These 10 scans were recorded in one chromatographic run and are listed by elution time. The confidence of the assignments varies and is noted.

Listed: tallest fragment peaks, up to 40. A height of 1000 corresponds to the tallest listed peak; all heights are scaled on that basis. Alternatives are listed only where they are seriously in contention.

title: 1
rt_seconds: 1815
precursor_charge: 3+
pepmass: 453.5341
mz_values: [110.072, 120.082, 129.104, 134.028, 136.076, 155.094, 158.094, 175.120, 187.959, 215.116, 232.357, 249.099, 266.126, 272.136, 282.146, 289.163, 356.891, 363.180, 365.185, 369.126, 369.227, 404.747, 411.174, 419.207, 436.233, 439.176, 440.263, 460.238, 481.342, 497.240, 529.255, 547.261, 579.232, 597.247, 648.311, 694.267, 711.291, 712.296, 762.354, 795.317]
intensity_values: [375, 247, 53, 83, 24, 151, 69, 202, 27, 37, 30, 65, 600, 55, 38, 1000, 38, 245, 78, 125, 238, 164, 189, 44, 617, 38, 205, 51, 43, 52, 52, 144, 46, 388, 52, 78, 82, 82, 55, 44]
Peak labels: immonium H = 110.072 | immonium F = 120.082 | y1-NH3 = 158.094 | y1 = 175.120 | y2-NH3 = 215.116 | b2-NH3 = 249.099 | b2 = 266.126 | y3-NH3 = 272.136 | int. PPS = 282.146 | y3 = 289.163 | b3 = 363.180 | y4-NH3 = 419.207 | y4 = 436.233 | b4 = 460.238 | b5-H2O = 529.255 | b5 = 547.261 | y5-NH3 = 579.232 | b6 = 648.311 | y6-NH3 = 694.267 | y6 = 711.291 | y7-NH3 = 795.317
Putative peptide: HQPPSTN[+0.9840]C[+57.0215]FGGR (prob. 0.99)
Modified residues: deamidation on N7 and carbamidomethylation on C8
Chemical formula: C56H83N19O19S
Protein's organism: Homo sapiens

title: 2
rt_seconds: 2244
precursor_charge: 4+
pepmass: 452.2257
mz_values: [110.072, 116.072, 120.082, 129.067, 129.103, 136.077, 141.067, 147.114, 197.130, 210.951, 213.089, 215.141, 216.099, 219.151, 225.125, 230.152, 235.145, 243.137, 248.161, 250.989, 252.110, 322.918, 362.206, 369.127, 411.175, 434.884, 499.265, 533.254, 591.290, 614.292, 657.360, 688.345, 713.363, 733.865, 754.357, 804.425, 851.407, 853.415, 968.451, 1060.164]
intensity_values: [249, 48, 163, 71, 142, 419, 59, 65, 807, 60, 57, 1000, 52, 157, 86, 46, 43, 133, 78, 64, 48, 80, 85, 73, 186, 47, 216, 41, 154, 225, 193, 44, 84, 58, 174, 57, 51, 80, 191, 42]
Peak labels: immonium H = 110.072 | y2-NH3 2+ = 116.072 | y1-H2O = 129.103 | immonium Y = 136.077 | y1 = 147.114 | int. PN[+0.9840] = 213.089 | a2 = 215.141 | int. NT = 216.099 | b2-H2O = 225.125 | y2-H2O = 230.152 | b2 = 243.137 | y2 = 248.161 | int. HN = 252.110 | y3 = 362.206 | y4 = 499.265 | y5 = 614.292 | int. PN[+0.9840]GRVY = 688.345 | y6 = 713.363 | y12 2+ = 733.865
Putative peptide: ELPN[+0.9840]GRVYYVDHNTK (prob. 0.99)
Modified residues: deamidation on N4
Chemical formula: C80H120N22O26
Protein's organism: Homo sapiens

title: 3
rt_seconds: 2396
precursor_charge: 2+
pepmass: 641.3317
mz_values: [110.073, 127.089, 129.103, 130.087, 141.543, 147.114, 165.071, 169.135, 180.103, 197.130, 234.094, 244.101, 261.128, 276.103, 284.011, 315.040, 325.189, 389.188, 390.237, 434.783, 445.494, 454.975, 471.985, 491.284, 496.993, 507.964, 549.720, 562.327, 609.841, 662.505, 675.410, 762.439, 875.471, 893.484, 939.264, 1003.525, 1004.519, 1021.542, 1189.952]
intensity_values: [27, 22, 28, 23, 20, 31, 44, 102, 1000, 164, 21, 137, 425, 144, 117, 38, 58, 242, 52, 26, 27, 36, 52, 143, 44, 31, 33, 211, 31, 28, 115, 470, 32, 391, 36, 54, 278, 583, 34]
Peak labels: y1-H2O = 129.103 | y1-NH3 = 130.087 | y1 = 147.114 | b2-CH4SO = 197.130 | b2 = 261.128 | int. M[+15.9949]Q = 276.103 | b3-CH4SO = 325.189 | b3 = 389.188 | y4 = 390.237 | y5 = 491.284 | y6 = 562.327 | y7 = 675.410 | y8 = 762.439 | y9-H2O = 875.471 | y9 = 893.484 | y10-H2O = 1003.525 | y10-NH3 = 1004.519 | y10 = 1021.542
Putative peptide: LM[+15.9949]QMSLATSGVK (prob. 0.99)
Modified residues: oxidation on M2
Chemical formula: C53H96N14O18S2
Protein's organism: Homo sapiens

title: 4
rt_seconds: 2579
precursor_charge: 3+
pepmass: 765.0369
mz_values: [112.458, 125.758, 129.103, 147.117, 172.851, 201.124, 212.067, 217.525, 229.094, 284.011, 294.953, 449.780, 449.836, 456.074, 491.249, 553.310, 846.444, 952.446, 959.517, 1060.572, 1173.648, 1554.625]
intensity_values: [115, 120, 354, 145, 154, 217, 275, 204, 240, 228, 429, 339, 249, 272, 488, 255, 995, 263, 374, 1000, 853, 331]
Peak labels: y1-H2O = 129.103 | b2-NH3 = 212.067 | b2 = 229.094 | y4 = 491.249 | y7 = 846.444 | b17 2+ = 952.446 | y8 = 959.517 | y9 = 1060.572 | y10 = 1173.648
Putative peptide: NNGGKMENM[+15.9949]QLTLNLQTENK (prob. 0.45) or NNGGKM[+15.9949]ENMQLTLNLQTENK (prob. 0.40)
The doubt is over which residue is modified.
Protein's organism: Homo sapiens

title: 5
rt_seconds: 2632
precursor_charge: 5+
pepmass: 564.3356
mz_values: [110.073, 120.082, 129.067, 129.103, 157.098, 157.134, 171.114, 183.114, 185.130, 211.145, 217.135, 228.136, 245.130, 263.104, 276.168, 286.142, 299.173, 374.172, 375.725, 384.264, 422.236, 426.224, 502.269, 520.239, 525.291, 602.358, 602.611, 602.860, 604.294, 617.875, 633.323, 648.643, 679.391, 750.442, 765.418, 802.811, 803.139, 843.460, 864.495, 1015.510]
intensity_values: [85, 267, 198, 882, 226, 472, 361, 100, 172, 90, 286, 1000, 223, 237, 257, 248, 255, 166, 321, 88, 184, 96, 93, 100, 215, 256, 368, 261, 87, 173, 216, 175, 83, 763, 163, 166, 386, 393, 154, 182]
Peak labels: immonium H = 110.073 | immonium F = 120.082 | b2 = 129.067 | b3 = 228.136 | b4 = 299.173 | int. PFE = 374.172 | y6 2+ = 375.725 | y3 = 426.224 | int. PFEK = 502.269 | y4 = 525.291 | y11 2+ = 617.875 | y6 = 750.442 | y21 3+ = 802.811 | y21 3+ 13C = 803.139
Putative peptide: AGVALPFEKSQLTLKVVSAKPKVHNR (prob. 0.90)
Modified residues: none
Chemical formula: C128H217N37O34
Protein's organism: Homo sapiens

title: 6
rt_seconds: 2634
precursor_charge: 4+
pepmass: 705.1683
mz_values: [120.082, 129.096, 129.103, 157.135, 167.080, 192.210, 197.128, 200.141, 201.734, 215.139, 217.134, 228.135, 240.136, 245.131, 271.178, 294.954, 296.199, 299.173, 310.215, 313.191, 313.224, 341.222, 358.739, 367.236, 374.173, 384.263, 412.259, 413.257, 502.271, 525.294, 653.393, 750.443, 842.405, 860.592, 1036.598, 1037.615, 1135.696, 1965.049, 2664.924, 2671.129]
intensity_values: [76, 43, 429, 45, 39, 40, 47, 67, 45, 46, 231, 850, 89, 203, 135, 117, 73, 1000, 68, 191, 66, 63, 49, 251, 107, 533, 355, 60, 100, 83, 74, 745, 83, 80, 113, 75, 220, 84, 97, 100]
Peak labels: immonium F = 120.082 | int. LT-H2O = 197.128 | a3 = 200.141 | int. LT = 215.139 | int. PF-CO = 217.134 | b3 = 228.135 | int. PF = 245.131 | a4 = 271.178 | b4 = 299.173 | int. GVAL = 341.222 | int. PFE = 374.173 | a5 = 384.263 | b5 = 412.259 | int. PFEK = 502.271 | y4 = 525.294 | y5 = 653.393 | y6 = 750.443 | y9 = 1036.598
Putative peptide: AGVALPFEKSQLTLKVVSAKPKVHNR (prob. 0.90)
Modified residues: none
Chemical formula: C128H217N37O34
Protein's organism: Homo sapiens

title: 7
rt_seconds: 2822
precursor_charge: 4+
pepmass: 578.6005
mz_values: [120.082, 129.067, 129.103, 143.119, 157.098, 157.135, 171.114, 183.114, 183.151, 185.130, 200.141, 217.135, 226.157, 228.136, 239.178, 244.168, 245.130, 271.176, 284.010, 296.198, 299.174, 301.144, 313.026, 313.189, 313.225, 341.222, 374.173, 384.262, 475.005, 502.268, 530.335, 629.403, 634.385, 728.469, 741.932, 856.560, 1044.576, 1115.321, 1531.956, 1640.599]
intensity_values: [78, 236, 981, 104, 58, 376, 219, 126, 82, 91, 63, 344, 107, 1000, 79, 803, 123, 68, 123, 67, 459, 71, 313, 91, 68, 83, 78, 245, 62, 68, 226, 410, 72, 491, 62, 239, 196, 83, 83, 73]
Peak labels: immonium F = 120.082 | b2 = 129.067 | y1-H2O = 129.103 | int. VA-CO = 143.119 | int. GV = 157.098 | int. AL-CO = 157.135 | int. VA = 171.114 | int. AL = 185.130 | a3 = 200.141 | int. PF-CO = 217.135 | y2-H2O = 226.157 | b3 = 228.136 | y2 = 244.168 | int. PF = 245.130 | b4 = 299.174 | int. GVAL = 341.222 | int. PFE = 374.173 | int. PFEK = 502.268 | y5 = 530.335 | y6 = 629.403 | y7 = 728.469 | y8 = 856.560
Putative peptide: AGVALPFEKSQLTLKVVSAKPK (prob. 0.90)
Modified residues: none
Chemical formula: C107H183N27O29
Protein's organism: Homo sapiens

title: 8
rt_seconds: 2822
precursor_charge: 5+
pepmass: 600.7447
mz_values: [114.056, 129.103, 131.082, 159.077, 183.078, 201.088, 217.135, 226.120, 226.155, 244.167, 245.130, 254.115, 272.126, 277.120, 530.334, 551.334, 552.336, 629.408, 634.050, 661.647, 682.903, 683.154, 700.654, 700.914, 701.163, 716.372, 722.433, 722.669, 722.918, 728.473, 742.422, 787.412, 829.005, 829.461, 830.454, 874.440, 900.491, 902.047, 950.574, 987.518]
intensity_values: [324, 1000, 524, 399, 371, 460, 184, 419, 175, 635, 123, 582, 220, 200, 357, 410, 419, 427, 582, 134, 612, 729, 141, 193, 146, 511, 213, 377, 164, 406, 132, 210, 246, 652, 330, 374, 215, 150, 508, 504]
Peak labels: b1 = 114.056 | y1-H2O = 129.103 | b2-H2O = 183.078 | b2 = 201.088 | y2-H2O = 226.155 | y2 = 244.167 | b3-H2O = 254.115 | b3 = 272.126 | y5 = 530.334 | y6 = 629.408 | y17 3+ = 634.050 | y7 = 728.473 | y16 2+ = 902.047 | y17 2+ = 950.574
Putative peptide: [+42.0106]-ASASSSRAGVALPFEKSQLTLKVVSAKPK (prob. 0.90)
Modified residues: acetylation on the N-terminus
Chemical formula: C133H227N37O41
Protein's organism: Homo sapiens

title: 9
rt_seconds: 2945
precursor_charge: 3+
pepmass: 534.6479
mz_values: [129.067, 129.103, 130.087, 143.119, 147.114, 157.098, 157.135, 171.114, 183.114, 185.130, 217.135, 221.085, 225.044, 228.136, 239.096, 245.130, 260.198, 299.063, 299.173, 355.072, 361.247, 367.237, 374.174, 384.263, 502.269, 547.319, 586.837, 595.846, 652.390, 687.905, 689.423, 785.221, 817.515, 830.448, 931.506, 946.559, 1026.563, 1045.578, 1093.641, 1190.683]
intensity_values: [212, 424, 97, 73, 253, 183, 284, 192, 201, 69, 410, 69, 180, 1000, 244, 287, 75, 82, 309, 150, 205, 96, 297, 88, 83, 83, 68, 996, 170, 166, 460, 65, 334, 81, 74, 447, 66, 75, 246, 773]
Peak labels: b2 = 129.067 | y1-H2O = 129.103 | y1-NH3 = 130.087 | int. VA-CO = 143.119 | y1 = 147.114 | int. GV = 157.098 | int. AL-CO = 157.135 | int. VA = 171.114 | int. AL = 185.130 | int. PF-CO = 217.135 | b3 = 228.136 | int. PF = 245.130 | y2 = 260.198 | b4 = 299.173 | y3 = 361.247 | int. PFE = 374.174 | int. PFEK = 502.269 | y9 2+ = 547.319 | y10-H2O 2+ = 586.837 | y10 2+ = 595.846 | y11 2+ = 652.390 | y12 2+ = 687.905 | y6 = 689.423 | y7 = 817.515 | y8 = 946.559 | y9 = 1093.641 | y10 = 1190.683
Putative peptide: AGVALPFEKSQLTLK (prob. 0.99)
Modified residues: none
Chemical formula: C74H124N18O21
Protein's organism: Homo sapiens

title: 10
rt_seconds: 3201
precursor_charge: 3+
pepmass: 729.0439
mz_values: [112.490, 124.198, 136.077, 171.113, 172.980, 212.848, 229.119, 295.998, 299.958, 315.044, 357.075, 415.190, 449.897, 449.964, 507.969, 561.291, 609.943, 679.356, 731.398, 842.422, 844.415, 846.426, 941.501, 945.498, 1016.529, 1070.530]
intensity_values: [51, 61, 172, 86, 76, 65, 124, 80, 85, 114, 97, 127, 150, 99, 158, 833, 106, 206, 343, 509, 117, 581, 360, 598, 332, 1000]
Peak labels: immonium Y = 136.077 | int. VA = 171.113 | int. VE = 229.119 | y5 = 561.291 | b6 = 679.356 | y7 = 731.398 | b7 = 842.422 | y8 = 846.426 | y9 = 945.498 | y10 = 1016.529 | b9 = 1070.530
Putative peptide: [-17.0265]-QPRINSYVEVAVDGLPSETK (prob. 0.90)
Modified residues: cyclisation to pyroglutamate on the N-terminus
Chemical formula: C96H153N25O33
Protein's organism: Homo sapiens

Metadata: The sample under study is from Homo sapiens. Proteolysis: trypsin. Dissociation method: HCD.